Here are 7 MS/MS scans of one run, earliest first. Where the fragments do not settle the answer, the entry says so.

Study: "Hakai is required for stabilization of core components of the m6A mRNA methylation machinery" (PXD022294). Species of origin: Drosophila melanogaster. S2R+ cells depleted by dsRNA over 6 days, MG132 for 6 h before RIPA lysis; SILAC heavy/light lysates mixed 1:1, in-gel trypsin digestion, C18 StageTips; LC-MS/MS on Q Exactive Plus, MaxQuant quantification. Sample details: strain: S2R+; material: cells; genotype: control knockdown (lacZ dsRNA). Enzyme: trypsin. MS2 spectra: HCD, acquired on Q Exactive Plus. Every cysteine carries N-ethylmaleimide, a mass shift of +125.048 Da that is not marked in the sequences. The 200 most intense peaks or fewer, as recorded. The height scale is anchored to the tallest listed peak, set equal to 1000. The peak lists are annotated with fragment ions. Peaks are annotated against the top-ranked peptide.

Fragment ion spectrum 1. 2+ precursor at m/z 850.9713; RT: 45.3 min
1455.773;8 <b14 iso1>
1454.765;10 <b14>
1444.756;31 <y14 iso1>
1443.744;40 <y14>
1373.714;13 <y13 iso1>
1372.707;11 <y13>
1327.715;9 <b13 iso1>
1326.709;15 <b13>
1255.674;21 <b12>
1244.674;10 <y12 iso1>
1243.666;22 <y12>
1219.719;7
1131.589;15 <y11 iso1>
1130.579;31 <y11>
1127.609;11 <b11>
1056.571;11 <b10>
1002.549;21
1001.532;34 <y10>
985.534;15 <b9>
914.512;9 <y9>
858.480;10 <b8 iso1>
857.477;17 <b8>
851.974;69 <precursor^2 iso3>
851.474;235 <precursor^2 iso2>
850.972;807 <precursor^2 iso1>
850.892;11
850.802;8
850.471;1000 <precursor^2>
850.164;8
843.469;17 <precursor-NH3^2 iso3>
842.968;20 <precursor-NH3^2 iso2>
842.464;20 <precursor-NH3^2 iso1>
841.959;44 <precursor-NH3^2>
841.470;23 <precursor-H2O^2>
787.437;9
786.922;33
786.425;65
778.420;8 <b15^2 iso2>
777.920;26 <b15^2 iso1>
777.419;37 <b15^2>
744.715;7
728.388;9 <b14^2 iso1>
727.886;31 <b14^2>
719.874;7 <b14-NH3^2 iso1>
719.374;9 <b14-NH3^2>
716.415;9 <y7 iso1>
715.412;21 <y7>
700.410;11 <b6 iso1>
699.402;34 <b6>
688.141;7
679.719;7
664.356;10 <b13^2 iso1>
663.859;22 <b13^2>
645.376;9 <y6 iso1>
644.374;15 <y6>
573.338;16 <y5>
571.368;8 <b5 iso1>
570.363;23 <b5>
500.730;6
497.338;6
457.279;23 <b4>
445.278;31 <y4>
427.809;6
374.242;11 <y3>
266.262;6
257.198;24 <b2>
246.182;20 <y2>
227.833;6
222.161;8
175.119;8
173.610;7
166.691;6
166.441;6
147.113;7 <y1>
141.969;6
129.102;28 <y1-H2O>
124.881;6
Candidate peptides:
1. KKAELESAQAAQAQVK selected as M+1: high
Theoretical neutral mass: 1698.9264 Da; Matched intensity: 92%; Backbone bonds with an ion: 14 of 15; Measured neutral mass: 1699.928 Da (M+1 peak)

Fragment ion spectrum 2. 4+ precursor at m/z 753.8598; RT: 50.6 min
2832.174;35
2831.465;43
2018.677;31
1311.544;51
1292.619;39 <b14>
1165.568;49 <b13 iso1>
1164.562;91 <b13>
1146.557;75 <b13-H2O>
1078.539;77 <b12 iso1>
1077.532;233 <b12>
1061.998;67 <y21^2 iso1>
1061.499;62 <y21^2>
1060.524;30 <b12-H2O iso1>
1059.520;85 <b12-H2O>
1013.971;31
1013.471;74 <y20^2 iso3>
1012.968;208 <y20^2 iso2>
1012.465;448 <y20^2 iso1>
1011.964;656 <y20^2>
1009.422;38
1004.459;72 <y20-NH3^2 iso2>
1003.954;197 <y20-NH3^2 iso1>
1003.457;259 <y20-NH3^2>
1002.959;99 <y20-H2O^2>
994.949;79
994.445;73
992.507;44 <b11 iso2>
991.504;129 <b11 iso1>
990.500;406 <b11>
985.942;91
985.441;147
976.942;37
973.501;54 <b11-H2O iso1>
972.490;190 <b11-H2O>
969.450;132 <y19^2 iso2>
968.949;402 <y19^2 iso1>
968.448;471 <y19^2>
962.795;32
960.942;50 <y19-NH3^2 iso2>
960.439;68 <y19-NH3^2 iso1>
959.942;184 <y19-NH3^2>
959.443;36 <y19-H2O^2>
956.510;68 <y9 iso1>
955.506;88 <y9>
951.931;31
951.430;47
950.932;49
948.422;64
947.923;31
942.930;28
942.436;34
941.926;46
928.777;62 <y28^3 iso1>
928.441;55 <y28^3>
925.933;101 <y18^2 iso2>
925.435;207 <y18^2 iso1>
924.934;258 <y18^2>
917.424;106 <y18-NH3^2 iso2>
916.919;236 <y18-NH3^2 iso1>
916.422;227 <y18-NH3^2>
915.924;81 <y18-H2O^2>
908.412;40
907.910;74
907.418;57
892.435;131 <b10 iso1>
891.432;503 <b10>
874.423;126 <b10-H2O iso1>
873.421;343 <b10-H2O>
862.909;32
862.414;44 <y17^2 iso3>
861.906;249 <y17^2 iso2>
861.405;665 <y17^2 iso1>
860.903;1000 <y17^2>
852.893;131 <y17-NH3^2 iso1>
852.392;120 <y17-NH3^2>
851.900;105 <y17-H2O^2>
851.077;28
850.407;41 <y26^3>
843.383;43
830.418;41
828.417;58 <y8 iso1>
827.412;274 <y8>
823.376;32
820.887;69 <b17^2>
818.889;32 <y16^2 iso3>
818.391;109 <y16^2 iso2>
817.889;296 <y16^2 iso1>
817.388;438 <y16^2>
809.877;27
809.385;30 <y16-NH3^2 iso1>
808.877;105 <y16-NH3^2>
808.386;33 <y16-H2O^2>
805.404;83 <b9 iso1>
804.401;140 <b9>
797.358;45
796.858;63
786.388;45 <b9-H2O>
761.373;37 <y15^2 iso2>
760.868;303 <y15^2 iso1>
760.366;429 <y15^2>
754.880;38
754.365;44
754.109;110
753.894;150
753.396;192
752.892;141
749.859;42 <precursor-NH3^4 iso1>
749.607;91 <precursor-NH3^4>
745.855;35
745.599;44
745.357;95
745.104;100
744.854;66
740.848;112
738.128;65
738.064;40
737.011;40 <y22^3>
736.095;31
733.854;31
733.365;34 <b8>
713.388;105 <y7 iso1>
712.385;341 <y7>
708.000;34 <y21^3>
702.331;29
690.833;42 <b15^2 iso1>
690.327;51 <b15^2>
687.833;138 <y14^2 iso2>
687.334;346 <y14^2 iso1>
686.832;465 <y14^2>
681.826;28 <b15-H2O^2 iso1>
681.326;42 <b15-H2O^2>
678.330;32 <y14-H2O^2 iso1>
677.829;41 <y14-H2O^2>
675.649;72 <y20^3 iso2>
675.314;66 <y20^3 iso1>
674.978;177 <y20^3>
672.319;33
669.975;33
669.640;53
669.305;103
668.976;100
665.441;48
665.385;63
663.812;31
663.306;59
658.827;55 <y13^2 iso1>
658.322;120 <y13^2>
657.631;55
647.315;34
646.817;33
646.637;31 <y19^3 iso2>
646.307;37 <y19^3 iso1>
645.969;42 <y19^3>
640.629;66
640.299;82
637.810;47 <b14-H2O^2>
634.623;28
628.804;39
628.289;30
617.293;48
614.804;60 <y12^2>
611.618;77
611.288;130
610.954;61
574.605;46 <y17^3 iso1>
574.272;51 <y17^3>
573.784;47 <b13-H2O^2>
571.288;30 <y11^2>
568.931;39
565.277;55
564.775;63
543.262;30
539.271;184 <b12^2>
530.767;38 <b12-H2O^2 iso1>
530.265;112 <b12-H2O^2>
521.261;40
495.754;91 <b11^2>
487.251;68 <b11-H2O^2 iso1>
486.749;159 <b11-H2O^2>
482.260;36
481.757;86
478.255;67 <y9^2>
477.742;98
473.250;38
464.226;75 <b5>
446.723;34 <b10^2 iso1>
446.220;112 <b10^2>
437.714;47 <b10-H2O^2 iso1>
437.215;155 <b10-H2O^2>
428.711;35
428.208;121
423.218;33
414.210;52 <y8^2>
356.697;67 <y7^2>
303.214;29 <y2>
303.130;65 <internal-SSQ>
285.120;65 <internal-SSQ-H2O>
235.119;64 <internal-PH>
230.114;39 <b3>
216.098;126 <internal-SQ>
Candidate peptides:
1. GATPHPATASVSSQSNFGSSADKN(+0.98)GGSAHRK: high
Theoretical neutral mass: 3011.4082 Da; Matched intensity: 78%; Backbone bonds with an ion: 19 of 30; Measured neutral mass: 3011.410 Da

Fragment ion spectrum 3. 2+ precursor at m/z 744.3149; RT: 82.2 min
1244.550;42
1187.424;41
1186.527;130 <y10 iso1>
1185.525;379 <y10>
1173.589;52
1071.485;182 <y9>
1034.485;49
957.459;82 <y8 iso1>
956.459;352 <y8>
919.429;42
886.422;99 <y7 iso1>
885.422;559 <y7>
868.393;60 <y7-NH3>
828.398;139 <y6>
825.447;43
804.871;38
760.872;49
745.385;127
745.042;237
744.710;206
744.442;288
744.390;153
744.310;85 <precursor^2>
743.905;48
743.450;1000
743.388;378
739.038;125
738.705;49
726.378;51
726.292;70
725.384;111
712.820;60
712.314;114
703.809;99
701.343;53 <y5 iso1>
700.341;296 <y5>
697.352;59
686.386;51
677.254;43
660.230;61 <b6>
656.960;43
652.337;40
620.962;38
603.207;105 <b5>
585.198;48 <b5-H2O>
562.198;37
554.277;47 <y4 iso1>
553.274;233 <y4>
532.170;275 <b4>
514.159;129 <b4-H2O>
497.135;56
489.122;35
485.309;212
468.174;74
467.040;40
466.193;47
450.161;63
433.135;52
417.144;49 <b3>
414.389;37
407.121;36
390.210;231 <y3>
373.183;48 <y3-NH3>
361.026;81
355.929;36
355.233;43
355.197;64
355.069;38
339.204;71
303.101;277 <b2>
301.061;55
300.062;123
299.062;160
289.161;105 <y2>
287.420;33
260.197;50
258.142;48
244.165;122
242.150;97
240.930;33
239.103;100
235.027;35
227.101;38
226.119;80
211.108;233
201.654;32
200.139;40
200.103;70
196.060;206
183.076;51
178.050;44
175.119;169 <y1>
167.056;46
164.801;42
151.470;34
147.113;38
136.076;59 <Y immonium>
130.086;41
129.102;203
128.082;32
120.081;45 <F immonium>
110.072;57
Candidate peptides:
1. (+42.01)-EMNDAGQFYTNR: fairly high
Theoretical neutral mass: 1486.6147 Da; Matched intensity: 38%; Backbone bonds with an ion: 10 of 11; Measured neutral mass: 1486.615 Da

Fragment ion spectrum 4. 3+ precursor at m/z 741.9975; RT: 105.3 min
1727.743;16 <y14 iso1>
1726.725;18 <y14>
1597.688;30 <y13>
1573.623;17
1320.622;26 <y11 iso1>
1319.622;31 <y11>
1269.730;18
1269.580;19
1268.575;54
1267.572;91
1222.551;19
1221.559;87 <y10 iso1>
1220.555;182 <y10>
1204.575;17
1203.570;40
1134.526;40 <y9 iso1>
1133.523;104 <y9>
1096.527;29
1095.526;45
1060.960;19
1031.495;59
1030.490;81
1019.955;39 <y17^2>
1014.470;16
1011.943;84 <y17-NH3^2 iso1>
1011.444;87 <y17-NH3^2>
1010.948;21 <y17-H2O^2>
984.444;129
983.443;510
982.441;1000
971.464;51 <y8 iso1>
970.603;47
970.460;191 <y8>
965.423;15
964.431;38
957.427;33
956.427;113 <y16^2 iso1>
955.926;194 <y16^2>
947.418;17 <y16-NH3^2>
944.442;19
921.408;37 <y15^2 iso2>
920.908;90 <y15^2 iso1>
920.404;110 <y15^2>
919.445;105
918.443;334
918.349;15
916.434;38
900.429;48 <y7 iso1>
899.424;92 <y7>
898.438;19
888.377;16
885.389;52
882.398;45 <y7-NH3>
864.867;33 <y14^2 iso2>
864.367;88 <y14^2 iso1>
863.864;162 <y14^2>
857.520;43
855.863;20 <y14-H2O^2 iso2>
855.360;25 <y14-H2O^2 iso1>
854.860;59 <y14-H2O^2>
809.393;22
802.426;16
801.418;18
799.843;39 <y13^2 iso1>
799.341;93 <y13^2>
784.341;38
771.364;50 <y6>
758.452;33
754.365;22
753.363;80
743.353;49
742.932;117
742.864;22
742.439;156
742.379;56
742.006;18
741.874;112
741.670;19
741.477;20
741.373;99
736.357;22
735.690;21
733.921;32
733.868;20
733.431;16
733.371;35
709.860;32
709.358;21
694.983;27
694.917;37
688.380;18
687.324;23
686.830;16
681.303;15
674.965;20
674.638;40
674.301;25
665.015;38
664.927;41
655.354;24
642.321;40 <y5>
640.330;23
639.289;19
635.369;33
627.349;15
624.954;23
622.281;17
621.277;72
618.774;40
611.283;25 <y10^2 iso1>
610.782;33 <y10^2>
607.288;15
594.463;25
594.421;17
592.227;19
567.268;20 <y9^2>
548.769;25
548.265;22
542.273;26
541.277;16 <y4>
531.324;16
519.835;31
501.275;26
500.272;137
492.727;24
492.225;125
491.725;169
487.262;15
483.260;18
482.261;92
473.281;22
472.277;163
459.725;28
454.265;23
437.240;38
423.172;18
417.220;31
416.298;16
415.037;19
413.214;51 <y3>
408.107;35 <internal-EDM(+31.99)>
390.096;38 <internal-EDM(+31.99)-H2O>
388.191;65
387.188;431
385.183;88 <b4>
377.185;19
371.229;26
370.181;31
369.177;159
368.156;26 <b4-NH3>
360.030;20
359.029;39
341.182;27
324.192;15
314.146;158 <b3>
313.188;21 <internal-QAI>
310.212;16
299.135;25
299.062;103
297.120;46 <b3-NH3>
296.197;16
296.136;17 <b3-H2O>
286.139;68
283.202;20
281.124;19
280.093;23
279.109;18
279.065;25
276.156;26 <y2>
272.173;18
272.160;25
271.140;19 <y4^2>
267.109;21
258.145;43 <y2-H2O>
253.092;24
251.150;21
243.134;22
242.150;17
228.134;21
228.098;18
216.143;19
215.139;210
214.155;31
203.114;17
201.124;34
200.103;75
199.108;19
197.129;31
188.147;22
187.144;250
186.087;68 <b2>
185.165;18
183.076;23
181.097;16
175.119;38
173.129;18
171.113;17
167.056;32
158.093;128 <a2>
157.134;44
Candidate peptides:
1. NAQAIEDM(+31.99)VSYAQETQHEK: fairly high
Theoretical neutral mass: 2222.9750 Da; Matched intensity: 29%; Backbone bonds with an ion: 15 of 18; Measured neutral mass: 2222.971 Da

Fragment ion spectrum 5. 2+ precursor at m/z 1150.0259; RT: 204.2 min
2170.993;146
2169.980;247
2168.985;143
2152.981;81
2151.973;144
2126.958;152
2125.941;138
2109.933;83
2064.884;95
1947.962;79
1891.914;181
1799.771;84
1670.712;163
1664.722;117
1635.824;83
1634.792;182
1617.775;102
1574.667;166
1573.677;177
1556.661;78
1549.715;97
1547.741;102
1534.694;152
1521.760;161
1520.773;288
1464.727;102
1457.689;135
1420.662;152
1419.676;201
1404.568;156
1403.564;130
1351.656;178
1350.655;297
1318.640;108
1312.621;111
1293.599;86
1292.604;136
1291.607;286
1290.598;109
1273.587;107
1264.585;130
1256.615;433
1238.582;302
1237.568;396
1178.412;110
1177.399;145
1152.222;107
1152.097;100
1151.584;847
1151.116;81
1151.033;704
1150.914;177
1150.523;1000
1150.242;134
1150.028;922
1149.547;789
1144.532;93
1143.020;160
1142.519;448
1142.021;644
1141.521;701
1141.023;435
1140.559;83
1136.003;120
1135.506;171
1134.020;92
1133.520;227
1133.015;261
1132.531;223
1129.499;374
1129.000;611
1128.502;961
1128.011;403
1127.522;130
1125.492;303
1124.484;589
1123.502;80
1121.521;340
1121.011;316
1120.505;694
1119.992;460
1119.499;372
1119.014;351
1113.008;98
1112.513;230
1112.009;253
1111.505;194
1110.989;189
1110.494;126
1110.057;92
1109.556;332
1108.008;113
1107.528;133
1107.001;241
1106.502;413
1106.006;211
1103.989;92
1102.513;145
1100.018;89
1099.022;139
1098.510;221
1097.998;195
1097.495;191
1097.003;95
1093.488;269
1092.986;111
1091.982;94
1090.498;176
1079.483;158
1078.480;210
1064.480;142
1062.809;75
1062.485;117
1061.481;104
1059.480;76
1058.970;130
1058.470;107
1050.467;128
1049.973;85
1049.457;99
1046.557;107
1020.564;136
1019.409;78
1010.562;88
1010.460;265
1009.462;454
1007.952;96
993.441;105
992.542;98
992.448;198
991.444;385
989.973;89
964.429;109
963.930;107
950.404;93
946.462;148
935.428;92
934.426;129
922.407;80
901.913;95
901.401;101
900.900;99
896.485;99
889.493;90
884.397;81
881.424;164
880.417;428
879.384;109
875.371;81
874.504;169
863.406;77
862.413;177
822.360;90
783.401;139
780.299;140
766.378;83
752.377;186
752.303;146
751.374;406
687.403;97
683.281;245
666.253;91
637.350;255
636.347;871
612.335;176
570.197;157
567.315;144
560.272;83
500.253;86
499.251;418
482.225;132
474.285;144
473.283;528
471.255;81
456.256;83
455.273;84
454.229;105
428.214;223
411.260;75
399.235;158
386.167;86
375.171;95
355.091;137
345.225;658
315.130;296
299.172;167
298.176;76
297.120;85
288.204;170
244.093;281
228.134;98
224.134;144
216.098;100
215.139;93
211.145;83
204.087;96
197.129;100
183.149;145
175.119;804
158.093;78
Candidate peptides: unassigned
Measured neutral mass: 2298.037 Da

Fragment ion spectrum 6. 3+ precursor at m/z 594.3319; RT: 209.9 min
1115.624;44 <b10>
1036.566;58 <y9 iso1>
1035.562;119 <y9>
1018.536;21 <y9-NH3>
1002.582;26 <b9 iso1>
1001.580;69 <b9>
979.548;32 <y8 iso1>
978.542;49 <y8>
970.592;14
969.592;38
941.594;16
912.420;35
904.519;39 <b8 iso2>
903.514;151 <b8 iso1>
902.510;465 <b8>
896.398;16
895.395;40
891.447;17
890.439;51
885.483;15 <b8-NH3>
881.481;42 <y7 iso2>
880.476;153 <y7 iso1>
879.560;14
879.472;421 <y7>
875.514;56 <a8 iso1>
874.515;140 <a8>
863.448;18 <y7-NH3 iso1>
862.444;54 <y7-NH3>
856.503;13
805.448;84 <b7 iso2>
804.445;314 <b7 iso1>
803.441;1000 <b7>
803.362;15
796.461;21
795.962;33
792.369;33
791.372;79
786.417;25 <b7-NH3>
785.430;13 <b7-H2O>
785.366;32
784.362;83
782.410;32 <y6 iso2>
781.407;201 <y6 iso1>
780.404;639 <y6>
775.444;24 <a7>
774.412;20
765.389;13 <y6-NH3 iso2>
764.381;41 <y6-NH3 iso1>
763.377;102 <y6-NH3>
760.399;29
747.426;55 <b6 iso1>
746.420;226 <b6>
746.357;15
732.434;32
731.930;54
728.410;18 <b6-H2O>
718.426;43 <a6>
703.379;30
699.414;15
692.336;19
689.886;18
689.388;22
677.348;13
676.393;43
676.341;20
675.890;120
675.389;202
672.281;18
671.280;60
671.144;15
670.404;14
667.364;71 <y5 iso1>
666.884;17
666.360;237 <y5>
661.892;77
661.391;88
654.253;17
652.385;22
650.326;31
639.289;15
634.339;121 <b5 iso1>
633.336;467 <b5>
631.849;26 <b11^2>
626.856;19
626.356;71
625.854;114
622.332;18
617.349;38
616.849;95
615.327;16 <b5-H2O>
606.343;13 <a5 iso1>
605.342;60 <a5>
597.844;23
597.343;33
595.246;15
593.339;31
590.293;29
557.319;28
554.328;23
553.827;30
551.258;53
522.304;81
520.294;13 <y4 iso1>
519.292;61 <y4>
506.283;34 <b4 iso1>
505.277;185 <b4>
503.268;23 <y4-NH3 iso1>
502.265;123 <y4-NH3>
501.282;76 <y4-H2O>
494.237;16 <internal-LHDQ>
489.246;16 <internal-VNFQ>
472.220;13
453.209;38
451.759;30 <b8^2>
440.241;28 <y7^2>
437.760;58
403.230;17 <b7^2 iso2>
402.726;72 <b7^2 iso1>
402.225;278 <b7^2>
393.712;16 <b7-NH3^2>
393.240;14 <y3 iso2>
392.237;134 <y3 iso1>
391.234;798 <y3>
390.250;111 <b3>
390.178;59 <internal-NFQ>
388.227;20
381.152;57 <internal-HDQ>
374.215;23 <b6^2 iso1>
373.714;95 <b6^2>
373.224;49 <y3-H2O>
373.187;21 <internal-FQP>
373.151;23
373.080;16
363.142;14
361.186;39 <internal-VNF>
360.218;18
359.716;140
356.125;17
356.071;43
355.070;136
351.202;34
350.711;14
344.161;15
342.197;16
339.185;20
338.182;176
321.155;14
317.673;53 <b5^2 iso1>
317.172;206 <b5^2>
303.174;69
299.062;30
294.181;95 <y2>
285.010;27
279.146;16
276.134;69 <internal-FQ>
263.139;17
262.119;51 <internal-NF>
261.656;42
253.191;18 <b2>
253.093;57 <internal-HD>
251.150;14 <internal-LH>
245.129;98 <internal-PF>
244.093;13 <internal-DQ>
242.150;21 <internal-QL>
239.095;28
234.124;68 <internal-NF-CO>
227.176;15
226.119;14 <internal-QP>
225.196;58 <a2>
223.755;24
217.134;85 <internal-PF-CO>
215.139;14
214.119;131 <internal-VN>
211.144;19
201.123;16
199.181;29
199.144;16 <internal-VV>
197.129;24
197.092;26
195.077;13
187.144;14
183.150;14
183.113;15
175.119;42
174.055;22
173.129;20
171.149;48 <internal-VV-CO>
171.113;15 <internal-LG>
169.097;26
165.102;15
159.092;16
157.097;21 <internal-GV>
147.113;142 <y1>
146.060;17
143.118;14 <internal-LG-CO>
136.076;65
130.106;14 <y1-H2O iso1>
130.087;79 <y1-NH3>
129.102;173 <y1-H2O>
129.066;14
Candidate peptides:
1. (+26.02)-LLHDQLGVVNFQPFK: fairly high
Theoretical neutral mass: 1779.9672 Da; Matched intensity: 72%; Backbone bonds with an ion: 13 of 14; Measured neutral mass: 1779.974 Da

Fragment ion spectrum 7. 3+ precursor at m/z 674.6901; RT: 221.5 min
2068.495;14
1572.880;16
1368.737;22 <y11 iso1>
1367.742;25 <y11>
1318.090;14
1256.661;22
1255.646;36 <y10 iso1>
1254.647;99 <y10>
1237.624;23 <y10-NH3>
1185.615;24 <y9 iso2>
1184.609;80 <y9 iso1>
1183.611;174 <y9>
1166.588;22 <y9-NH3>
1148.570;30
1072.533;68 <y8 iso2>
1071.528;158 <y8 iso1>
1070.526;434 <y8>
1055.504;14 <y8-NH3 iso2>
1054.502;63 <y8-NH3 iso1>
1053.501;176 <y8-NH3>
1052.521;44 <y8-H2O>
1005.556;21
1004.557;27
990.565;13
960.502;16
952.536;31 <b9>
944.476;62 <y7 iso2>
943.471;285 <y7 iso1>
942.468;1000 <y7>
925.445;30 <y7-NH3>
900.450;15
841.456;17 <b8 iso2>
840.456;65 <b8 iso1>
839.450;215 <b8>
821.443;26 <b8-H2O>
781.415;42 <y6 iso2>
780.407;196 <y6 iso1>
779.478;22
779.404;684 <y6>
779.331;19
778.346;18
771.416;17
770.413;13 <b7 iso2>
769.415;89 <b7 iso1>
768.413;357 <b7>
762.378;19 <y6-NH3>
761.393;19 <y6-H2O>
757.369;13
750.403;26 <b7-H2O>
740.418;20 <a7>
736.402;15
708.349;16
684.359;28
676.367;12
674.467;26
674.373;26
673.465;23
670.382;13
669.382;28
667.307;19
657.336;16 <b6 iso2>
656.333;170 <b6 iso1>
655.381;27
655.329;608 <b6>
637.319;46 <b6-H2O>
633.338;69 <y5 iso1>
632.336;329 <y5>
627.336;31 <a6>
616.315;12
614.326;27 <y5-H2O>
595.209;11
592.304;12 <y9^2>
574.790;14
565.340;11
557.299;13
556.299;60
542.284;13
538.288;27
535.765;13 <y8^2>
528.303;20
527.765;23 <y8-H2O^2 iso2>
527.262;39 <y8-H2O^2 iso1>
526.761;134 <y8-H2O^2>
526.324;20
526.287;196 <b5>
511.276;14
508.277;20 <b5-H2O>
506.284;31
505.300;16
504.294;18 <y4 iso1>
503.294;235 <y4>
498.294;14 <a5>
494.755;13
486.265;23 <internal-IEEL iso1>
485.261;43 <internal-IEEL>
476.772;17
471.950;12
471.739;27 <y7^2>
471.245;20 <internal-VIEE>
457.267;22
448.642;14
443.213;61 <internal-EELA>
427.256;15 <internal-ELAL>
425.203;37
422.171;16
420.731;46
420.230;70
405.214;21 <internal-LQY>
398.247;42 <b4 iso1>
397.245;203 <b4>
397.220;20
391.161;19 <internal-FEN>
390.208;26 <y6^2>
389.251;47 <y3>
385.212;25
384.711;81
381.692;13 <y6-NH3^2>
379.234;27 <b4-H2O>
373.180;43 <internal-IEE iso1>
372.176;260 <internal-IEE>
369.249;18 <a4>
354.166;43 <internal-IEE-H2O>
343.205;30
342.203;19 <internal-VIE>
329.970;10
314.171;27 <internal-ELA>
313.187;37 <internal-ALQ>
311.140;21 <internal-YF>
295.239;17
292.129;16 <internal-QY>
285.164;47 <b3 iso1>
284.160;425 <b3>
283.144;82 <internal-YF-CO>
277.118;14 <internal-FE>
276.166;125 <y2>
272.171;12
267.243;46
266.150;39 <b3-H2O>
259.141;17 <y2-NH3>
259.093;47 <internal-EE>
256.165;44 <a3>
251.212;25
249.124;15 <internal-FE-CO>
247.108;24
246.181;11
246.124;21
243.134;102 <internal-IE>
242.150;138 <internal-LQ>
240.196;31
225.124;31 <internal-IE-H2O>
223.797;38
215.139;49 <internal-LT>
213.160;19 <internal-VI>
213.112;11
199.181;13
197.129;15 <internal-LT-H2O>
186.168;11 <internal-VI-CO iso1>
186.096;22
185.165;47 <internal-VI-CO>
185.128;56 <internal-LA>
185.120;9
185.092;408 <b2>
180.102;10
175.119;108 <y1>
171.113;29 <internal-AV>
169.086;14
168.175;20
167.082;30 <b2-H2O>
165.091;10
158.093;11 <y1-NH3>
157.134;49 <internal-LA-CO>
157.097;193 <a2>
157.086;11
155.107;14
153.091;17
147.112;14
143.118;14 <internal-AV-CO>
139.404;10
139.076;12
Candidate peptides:
1. (+42.01)-AAVIEELALQYFENLTR: fairly high
Theoretical neutral mass: 2021.0470 Da; Matched intensity: 86%; Backbone bonds with an ion: 15 of 16; Measured neutral mass: 2021.048 Da